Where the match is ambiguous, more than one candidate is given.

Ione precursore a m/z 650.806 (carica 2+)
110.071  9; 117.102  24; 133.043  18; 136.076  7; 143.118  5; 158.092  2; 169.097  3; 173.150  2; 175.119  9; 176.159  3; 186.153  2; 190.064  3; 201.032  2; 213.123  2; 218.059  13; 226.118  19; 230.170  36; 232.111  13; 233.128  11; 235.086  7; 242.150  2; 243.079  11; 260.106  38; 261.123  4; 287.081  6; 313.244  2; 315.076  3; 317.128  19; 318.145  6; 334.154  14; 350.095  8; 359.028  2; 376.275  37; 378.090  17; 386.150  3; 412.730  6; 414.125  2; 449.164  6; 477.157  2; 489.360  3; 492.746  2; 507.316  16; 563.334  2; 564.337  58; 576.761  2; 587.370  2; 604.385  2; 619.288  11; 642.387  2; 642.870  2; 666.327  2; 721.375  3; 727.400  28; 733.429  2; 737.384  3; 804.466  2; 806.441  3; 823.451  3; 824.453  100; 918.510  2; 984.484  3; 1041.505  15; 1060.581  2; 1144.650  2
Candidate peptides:
- VC[Carbamidomethyl]GC[Carbamidomethyl]PYGMK[TMT6plex] (prob. 0.99)
Share of listed intensity explained: 71% | Bonds covered: 7 of 8 | Protein match: Low-density lipoprotein receptor-related protein 2 (Lrp2, A2ARV4) | Protein's organism: Mus musculus | Order not shown by the fragments: V1-C2
Interpreted peaks: imm. C(cam) at 133.043, imm. Y at 136.076, int(C[Carbamidomethyl]G-CO) at 190.064, int(C[Carbamidomethyl]G) at 218.059, whole tag at 230.170, a2 at 232.111, int(PY-CO) at 233.128, b2 at 260.106, int(PY) at 261.123, b3 at 317.128, int(PYG) at 318.145, y1 at 376.275, int(C[Carbamidomethyl]GC[Carbamidomethyl]) at 378.090, y5(2+) at 412.730, a4 at 449.164, b4 at 477.157, y6(2+) at 492.746, y2 at 507.316, y3 at 564.337, y4 at 727.400, y5 at 824.453, y6 at 984.484, y7 at 1041.505

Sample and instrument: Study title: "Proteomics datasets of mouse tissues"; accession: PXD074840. Sample from Mus musculus. The sample: strain: C57BL/6N; sex: male and female mixed in TMT set. Digestion was done with trypsin. Data were collected with HCD fragmentation on Orbitrap Exploris 240.